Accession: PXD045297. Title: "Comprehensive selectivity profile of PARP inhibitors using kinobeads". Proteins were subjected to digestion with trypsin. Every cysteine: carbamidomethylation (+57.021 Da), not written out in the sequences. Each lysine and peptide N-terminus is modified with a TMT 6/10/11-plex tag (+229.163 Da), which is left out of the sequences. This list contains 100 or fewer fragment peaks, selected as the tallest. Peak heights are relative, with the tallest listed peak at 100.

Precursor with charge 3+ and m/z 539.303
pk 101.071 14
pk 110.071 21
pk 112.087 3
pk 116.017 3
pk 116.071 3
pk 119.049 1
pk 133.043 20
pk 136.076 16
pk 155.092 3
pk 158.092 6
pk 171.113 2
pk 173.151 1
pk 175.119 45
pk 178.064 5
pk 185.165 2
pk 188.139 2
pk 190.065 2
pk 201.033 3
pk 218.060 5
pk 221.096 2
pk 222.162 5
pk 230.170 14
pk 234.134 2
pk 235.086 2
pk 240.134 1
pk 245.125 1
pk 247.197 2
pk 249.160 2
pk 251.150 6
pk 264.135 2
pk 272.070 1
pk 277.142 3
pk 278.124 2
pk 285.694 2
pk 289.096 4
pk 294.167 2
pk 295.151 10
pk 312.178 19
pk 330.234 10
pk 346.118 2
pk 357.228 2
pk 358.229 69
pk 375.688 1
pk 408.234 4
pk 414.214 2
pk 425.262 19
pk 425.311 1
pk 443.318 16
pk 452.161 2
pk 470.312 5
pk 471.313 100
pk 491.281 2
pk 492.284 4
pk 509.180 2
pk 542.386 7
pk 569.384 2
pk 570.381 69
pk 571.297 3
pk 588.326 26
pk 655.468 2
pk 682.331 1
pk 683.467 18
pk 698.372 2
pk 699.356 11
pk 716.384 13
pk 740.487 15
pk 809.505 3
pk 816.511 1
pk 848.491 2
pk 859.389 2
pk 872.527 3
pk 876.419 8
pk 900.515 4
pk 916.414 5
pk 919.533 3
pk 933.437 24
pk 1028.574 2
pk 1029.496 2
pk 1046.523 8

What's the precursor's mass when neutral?
1614.887 Da, i.e. (m/z − 1.00728) × 3.

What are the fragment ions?
471.313 b2; 570.381 b3; 358.229 b1; 175.119 y1; 588.326 y4; 933.437 y7; 110.071 imm(H); 133.043 imm(C(cam)); 312.178 y2; 425.262 y3; 683.467 b4; 443.318 a2; 136.076 imm(Y); 740.487 b5; 101.071 imm(Q); 230.170 whole tag; 716.384 y5; 699.356 y5-NH3; 295.151 y2-NH3; 330.234 a1; 1046.523 y8; 876.419 y6; 542.386 a3; 158.092 y1-NH3; 251.150 internal LH; 916.414 y7-NH3; 218.060 internal GC; 289.096 internal CQ; 408.234 y3-NH3; 900.515 b6; 112.087 imm(R-NH3); 872.527 a6; 571.297 y4-NH3; 190.065 internal GC-CO; 452.161 internal CQY; 509.180 internal GCQY; 859.389 y6-NH3; 1029.496 y8-NH3; 346.118 internal GCQ; 1028.574 b7; 294.167 y2-H2O; 171.113 internal LG; 414.214 internal YLH; 655.468 a4

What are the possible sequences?
QIVLGCQYLHR, high, 99%

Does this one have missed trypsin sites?
The peptide contains none.

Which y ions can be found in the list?
y1, y2, y3, y4, y5, y6, y7 and y8.

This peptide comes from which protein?
Serine/threonine-protein kinase PLK1 (PLK1, P53350), residues 159 to 169.